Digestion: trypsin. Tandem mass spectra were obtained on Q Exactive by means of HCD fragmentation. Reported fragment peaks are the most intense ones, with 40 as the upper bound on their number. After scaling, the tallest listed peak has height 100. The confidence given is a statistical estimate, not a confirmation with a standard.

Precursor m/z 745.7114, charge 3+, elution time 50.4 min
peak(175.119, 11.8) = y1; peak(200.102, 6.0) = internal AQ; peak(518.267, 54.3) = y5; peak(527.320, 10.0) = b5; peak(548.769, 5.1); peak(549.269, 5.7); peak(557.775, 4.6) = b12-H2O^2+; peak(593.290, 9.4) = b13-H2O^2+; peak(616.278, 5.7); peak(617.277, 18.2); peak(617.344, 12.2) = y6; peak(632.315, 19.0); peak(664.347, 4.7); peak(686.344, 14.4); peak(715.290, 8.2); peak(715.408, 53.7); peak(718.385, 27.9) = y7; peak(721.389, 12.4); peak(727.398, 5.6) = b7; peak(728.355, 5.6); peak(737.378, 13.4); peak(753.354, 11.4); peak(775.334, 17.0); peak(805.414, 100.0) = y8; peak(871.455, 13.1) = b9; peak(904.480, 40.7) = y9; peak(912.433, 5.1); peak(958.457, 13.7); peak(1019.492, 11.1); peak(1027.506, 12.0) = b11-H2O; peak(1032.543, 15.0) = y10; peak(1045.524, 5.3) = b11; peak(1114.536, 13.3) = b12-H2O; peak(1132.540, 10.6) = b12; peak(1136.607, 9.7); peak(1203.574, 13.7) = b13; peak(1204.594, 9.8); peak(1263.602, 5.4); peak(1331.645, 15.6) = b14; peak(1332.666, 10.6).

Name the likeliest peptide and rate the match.
KGVLEAEGSSSSAQVSTVGQASR [99%]

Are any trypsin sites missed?
1 skipped, after K1.

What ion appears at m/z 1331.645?
The ion b14 gives the peak at m/z 1331.645; it corresponds to the first 14 residues (KGVLEAEGSSSSAQ), charge 1+.

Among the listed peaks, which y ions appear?
y1, y5, y6, y7, y8, y9 and y10.